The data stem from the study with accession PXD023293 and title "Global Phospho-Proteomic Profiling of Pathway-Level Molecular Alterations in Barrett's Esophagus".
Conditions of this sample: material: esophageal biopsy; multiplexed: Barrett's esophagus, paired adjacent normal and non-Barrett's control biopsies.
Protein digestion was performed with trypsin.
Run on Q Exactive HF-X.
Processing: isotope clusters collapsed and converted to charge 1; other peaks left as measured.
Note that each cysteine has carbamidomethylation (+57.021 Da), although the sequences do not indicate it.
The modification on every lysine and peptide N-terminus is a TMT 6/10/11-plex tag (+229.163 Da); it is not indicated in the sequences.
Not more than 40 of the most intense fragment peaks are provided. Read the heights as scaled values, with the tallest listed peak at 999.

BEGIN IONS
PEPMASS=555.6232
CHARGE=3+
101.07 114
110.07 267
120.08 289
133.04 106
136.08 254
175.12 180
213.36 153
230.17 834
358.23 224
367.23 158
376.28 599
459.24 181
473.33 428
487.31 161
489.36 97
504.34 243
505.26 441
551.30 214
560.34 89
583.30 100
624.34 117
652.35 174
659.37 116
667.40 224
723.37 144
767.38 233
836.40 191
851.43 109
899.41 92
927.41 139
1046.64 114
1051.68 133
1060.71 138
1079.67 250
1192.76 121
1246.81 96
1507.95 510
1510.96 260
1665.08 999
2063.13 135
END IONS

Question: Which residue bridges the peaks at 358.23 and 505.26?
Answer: The step is 147.03; methionine (M) with oxidation has residue mass 147.04 and matches it.

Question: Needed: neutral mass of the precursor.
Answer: That works out to 1663.848 Da: (m/z − 1.00728) × 3.

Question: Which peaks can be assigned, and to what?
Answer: 101.07 -> imm(Q) | 120.08 -> imm(F) | 136.08 -> imm(Y) | 230.17 -> intact tag | 358.23 -> b1 | 376.28 -> y1 | 487.31 -> y2-NH3 | 504.34 -> y2 | 505.26 -> b2 | 624.34 -> a3 | 667.40 -> y3 | 723.37 -> b4 | 851.43 -> b5

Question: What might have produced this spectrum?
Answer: QM[Oxidation]FAQM[Oxidation]YQK, probability 99%

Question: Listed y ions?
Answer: y1, y2 and y3.